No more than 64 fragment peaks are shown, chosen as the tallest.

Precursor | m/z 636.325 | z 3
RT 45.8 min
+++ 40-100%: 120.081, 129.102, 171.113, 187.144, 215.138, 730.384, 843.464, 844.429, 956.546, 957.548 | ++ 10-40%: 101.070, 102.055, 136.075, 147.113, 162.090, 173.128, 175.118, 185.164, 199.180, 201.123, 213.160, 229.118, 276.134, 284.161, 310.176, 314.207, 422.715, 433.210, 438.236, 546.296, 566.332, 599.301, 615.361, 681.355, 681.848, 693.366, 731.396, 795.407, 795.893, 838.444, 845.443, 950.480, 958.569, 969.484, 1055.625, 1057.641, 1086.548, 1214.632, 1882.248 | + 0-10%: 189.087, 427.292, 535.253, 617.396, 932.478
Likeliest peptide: (+42.01)-FKDIFQEIYDKQYK, probability 0.99
Mods: acetylation on the N-terminus | Molecular formula: C91H131N19O26
Ion assignments: 101.070 is Imm-Q; 102.055 is Imm-E; 120.081 is Imm-F; 129.102 is y1-H2O; 136.075 is Imm-Y; 147.113 is y1; 162.090 is a1; 310.176 is y2; 422.715 is y6++; 433.210 is b3; 438.236 is y3; 535.253 is internal YDKQ; 546.296 is b4; 566.332 is y4; 599.301 is y9-NH3++; 681.355 is y5; 693.366 is b5; 795.407 is y12++; 844.429 is y6; 950.480 is b7; 1086.548 is y8

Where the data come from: Sample organism: Homo sapiens. Digest: trypsin. The data were collected using HCD fragmentation.